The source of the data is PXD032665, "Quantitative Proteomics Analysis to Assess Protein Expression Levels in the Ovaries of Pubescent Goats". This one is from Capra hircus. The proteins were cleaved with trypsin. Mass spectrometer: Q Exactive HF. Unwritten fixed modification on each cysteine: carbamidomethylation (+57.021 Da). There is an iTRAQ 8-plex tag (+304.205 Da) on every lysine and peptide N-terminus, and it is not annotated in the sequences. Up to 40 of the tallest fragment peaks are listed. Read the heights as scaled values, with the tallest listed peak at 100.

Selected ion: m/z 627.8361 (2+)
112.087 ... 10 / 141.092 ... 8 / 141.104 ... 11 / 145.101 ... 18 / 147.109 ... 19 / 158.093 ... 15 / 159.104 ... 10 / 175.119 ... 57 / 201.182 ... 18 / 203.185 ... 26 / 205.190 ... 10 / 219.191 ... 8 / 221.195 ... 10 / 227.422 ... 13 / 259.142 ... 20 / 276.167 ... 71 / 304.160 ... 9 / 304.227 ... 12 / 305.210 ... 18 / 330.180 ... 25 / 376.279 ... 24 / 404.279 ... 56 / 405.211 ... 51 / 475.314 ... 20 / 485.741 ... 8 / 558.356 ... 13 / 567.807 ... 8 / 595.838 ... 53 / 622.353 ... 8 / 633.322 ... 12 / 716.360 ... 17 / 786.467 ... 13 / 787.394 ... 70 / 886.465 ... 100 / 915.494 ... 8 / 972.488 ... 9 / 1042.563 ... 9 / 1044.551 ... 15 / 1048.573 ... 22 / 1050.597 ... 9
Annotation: 175.119 y1+ +R | 276.167 y2+ +T | 405.211 y3+ +E | 633.322 y5+ +ID | 404.279 b1+ +V | 475.314 b2+ +A | 622.353 b3+ +M(+15.99) | 158.093 y1-NH3+ | 259.142 y2-NH3+ | 716.360 y6-CH4SO+ | 787.394 y7-CH4SO+ | 558.356 b3-CH4SO+ | 786.467 b5-CH4SO+ | 595.838 precursor-CH4SO++ | 112.087 imm(R-NH3) | 305.210 whole tag
Leading candidate: VAM(+15.99)IDETR, 99%
Elemental formula: C45[13C]7H91N14[15N]O18S
Monoisotopic mass: 1253.6592 Da
Error: -1.3 ppm